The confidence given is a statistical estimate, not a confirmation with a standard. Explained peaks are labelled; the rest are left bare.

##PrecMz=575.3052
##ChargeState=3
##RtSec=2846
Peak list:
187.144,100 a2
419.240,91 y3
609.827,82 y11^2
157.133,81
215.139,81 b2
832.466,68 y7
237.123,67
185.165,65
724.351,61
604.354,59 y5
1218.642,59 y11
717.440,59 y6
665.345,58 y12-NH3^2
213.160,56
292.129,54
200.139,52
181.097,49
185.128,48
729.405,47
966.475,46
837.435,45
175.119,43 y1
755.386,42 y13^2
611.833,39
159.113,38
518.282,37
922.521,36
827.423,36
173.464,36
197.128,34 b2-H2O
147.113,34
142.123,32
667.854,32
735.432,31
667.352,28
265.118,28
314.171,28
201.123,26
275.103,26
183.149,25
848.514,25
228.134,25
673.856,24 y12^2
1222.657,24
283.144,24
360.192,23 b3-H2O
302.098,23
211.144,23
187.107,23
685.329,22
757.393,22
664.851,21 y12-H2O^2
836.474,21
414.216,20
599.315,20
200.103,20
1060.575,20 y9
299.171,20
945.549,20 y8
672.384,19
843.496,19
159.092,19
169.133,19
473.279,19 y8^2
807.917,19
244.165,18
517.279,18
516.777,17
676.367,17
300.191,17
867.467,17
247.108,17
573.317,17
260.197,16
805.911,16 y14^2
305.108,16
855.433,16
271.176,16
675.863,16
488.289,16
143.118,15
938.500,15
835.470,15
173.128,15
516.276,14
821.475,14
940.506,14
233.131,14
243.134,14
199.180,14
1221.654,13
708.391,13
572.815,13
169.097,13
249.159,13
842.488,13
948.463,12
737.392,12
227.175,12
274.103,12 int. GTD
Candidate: ITYQGTDIDLGKPFR, 99%
Modifications: none | Monoisotopic mass: 1722.8941 Da | Intensity explained: 31%

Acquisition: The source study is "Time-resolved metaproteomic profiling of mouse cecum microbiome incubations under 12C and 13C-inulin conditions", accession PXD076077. Proteolytic enzyme: trypsin. Instrument used: Orbitrap Fusion. Fragmentation used: HCD.